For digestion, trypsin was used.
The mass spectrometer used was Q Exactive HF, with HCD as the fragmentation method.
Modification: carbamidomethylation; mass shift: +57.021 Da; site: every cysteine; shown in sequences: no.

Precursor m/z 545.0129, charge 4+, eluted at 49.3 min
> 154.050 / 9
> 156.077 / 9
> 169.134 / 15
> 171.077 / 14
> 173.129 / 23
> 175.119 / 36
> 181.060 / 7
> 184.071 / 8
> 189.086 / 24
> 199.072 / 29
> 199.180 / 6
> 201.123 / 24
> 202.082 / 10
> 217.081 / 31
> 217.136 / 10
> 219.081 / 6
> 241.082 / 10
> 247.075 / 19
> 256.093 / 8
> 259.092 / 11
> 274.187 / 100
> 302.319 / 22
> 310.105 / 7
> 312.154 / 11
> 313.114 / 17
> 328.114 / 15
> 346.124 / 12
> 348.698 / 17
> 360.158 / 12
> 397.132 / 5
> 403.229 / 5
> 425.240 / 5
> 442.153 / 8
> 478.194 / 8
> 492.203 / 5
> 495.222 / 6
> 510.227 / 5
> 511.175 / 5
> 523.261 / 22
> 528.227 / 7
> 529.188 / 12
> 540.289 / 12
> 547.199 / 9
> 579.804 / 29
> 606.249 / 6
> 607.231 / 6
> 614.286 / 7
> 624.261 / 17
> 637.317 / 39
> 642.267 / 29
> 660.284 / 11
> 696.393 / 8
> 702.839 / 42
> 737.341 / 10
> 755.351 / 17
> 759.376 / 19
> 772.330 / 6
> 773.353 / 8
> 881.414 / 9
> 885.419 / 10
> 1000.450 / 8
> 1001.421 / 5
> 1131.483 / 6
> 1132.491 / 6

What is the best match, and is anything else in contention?
  GGSEESLLMDLFSDRHEVR, 0.99

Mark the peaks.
[(175.119, "y1+"), (274.187, "y2+"), (403.229, "y3+"), (540.289, "y4+"), (696.393, "y5+"), (348.698, "y5++"), (523.261, "y8++"), (579.804, "y9++"), (637.317, "y10++"), (702.839, "y11++"), (759.376, "y12++"), (202.082, "b3+"), (547.199, "b6+"), (660.284, "b7+"), (881.414, "y7-NH3+"), (184.071, "b3-H2O+"), (313.114, "b4-H2O+"), (442.153, "b5-H2O+"), (529.188, "b6-H2O+"), (642.267, "b7-H2O+"), (755.351, "b8-H2O+"), (1001.421, "b10-H2O+"), (173.129, "internal SL-CO"), (189.086, "internal SE-CO"), (199.072, "internal SE-H2O"), (201.123, "internal SL"), (217.081, "internal SE"), (219.081, "internal MD-CO"), (241.082, "internal EE-H2O"), (247.075, "internal MD"), (259.092, "internal EE"), (328.114, "internal SEE-H2O"), (346.124, "internal SEE"), (360.158, "internal LMD")]

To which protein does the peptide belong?
Putative annexin repeat protein (QR46_3708, A0A132NQN7), residues 75 to 93 (not unique: other genes encoding it, 1).

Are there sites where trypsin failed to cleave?
1 found, after R15.